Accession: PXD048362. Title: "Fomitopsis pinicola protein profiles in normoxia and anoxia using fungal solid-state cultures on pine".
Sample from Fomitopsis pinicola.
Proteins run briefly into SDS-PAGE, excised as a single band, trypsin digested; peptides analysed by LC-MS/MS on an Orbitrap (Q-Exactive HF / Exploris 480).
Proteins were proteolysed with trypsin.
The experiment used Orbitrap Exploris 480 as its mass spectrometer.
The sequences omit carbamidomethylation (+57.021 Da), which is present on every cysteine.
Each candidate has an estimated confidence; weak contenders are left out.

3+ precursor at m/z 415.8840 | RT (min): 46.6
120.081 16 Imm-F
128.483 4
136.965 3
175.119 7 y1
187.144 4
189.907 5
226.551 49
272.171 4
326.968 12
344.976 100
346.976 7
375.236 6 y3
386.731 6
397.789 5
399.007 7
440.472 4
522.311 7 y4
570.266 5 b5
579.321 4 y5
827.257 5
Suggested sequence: VHAFDPGFISR - 99%
Calculated monoisotopic mass: 1244.6302 Da; Error: -0.0 ppm; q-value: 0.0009; Protein match: AAA+ ATPase domain-containing protein (FOMPIDRAFT_100694, S8EE53); Location: 592-602; Measured neutral mass: 1244.630 Da; Order taken from the database: V1-D5, I9-S10